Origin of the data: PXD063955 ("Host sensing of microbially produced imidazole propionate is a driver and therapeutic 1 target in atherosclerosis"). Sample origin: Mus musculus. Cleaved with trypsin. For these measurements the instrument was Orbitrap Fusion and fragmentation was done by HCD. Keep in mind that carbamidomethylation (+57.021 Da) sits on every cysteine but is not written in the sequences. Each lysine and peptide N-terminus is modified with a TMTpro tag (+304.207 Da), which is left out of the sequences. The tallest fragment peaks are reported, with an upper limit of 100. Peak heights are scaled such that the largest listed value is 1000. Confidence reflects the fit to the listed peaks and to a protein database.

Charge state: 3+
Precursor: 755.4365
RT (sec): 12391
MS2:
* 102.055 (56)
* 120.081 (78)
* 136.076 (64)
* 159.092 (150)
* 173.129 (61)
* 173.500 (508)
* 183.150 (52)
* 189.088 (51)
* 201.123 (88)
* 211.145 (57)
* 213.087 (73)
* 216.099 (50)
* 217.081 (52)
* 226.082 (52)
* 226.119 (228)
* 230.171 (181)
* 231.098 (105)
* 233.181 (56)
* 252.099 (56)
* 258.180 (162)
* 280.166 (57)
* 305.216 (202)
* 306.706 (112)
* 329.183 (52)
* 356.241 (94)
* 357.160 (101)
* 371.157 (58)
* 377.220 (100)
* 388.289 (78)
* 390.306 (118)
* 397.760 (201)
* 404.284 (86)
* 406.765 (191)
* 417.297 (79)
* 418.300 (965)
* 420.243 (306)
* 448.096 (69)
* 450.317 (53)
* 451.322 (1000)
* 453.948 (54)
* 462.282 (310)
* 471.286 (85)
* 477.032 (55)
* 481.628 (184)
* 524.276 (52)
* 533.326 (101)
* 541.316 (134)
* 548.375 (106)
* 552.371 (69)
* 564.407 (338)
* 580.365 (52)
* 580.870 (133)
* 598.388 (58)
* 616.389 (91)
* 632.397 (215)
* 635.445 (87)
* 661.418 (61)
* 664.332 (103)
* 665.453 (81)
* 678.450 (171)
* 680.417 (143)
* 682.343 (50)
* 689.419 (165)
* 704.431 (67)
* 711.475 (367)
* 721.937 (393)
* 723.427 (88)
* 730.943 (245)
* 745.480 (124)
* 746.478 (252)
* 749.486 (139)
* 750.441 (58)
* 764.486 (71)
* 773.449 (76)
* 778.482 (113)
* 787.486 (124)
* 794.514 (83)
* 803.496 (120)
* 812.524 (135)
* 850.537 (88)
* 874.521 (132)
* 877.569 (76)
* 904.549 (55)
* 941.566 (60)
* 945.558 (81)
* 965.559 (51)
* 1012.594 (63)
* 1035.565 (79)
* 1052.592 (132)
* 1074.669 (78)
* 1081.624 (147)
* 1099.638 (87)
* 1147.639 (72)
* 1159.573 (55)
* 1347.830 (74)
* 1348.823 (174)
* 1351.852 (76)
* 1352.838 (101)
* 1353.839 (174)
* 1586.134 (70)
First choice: IPPVTEASLSDTANLK, 99%
PTMs: only the fixed ones
Elemental formula: C88[13C]14H172N20[15N]4O32
Precursor mass error: -1.9 ppm
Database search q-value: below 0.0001
Order taken from the database: P2-V4, A7-S8
Matched peaks: 451.322 y1, 564.407 y2, 678.450 y3, 749.486 y4, 850.537 y5, 965.559 y6, 1052.592 y7, 418.300 b1, 711.475 b4, 812.524 b5, 941.566 b6, 1099.638 b8, 661.418 y3-NH3, 1035.565 y7-NH3, 794.514 b5-H2O, 1081.624 b8-H2O, 390.306 a1, 524.276 PPVTE internal, 102.055 E immonium, 305.216 cleaved tag
Looks chimeric with: DLVIEALK/2 at m/z 754.98, with 533.326 b2, 632.397 b3, 635.445 y3, 745.480 b4, 764.486 y4, 874.521 b5, 877.569 y5, 945.558 b6